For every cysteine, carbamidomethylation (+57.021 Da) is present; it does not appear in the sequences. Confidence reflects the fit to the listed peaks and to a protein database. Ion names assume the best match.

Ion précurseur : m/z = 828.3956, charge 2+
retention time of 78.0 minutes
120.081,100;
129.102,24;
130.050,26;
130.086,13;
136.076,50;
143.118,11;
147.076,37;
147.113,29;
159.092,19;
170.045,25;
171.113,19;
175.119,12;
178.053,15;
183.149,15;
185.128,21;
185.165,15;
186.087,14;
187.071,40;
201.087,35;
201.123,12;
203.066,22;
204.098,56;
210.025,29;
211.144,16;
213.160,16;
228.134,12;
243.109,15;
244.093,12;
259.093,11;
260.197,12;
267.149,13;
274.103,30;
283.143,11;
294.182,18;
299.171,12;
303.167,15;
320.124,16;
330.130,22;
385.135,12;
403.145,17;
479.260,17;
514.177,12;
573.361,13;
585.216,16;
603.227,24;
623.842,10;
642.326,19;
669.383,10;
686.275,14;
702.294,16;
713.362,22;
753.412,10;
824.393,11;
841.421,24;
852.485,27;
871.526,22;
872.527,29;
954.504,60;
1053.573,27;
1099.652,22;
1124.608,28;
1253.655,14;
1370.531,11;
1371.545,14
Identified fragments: 120.081 imm F, 954.504 y8, 136.076 imm Y, 187.071 internal DA, 201.087 internal AE, 274.103 b3, 147.113 y1, 1124.608 y10, 1053.573 y9, 129.102 y1-H2O, 603.227 b6, 841.421 y7, 330.130 internal AEE, 713.362 y6, 203.066 b2, 171.113 internal AV, 642.326 y5, 294.182 y2, 479.260 y4, 403.145 b4, 213.160 internal VI, 585.216 b6-H2O, 702.294 b7, 185.165 internal VI-CO, 1253.655 y11, 186.087 internal NA, 130.086 y1-NH3, 514.177 b5-H2O, 385.135 b4-H2O, 143.118 internal AV-CO, 824.393 y7-NH3, 259.093 internal EE
Sequence: SDAEEAVIQAYNAFK (90%)
Elemental formula: C73H110N18O26
Calculated monoisotopic mass: 1654.7839 Da
Backbone bonds with an ion: 12 of 14
From protein: Succinate-semialdehyde dehydrogenase (PLOB_00026103, A0ABN8NTM6)
Taxon: Porites lobata
Neutral mass: 1654.777 Da

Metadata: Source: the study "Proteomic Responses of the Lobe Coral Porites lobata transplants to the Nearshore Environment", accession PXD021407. Species sampled: Porites lobata. Conditions of this sample: material: coral fragment; extract: host S9 post-mitochondrial protein fraction, tryptic digest. Digested with trypsin. Instrument used: Q Exactive. Fragmentation used: HCD.